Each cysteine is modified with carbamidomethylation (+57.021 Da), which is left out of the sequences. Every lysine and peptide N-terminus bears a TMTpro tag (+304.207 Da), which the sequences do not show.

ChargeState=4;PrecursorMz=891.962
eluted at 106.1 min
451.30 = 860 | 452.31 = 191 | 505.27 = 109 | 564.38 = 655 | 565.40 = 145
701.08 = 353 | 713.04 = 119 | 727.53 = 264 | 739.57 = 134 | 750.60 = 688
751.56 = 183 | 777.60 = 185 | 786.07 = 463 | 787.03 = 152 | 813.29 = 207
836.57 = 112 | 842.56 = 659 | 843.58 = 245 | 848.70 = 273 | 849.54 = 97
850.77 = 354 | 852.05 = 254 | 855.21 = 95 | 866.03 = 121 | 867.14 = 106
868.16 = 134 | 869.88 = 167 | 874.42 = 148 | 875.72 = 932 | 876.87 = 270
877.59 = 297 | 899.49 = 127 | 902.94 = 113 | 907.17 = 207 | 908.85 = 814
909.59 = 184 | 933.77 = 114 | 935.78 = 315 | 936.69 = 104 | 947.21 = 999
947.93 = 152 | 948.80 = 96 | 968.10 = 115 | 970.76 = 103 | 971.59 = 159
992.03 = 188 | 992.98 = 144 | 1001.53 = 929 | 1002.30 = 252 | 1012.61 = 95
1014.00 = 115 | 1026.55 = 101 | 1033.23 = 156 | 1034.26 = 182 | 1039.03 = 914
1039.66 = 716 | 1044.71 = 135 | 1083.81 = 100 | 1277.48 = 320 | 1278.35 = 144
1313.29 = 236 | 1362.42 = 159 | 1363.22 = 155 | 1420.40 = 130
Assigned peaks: 451.30 is y1; 452.31 is y1 iso1; 564.38 is y2; 565.40 is y2 iso1; 701.08 is b9 2+; 727.53 is y3; 739.57 is y10 2+; 750.60 is b10 2+; 842.56 is y4; 843.58 is y4 iso1; 848.70 is y12 2+; 907.17 is b13 2+; 933.77 is y14 2+; 935.78 is b14 2+ or y22 3+; 1012.61 is y6; 1044.71 is b16 2+; 1277.48 is b20 2+; 1362.42 is b22 2+
Match: DVQNTFYDIVAELGAM(ox)EHAQAVDYIK [firm]
Chemical formula: C147[13C]14H248N34[15N]4O50S
Matched intensity: 33%
Bond coverage: 11 of 25
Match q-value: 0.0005
Protein match: NADPH--cytochrome P450 reductase (POR, P16435)
Protein positions: 638-663
Organism: Homo sapiens
Neutral mass: 3563.819 Da

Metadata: Sample source (organism): Homo sapiens. Sample details: material: retina (macular punch inferior to fovea); mixed in multiplex: post-mortem interval 12 h and 18 h, 7 donors; fraction: high pH fraction 29% acetonitrile. The digesting enzyme was trypsin. Run on Orbitrap Eclipse, fragmented with CID. Fragment m/z values are accurate only to about 0.5.